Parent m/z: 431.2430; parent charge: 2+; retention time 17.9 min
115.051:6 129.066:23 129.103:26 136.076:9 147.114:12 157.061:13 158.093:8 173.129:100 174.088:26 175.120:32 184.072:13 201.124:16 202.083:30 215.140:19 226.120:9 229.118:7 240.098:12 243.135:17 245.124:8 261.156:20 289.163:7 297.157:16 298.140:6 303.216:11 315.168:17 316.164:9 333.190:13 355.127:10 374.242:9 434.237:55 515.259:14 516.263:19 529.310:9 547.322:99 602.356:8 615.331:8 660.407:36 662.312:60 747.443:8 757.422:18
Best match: NSILTASR
How sure: 0.99
Molecular formula: C35H64N12O13 | Theoretical neutral mass: 860.4716 Da | Precursor error: -0.2 ppm | Explained intensity: 62% | Bonds covered: 6 of 7 | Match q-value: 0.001 | Observed mass: 860.471 Da | Order not shown by the fragments: A6-S7
Interpreted peaks: 173.129 (internal SI-CO); 547.322 (y5); 434.237 (y4); 660.407 (y6); 175.120 (y1); 202.083 (b2); 174.088 (a2); 215.140 (internal LT); 315.168 (b3); 297.157 (b3-H2O); 201.124 (internal SI); 184.072 (b2-H2O); 333.190 (y3); 529.310 (y5-H2O); 316.164 (y3-NH3); 245.124 (y2-NH3); 158.093 (y1-NH3); 747.443 (y7); 298.140 (b3-NH3)

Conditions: The peptides come from proteins digested with trypsin. Precursors were fragmented using HCD.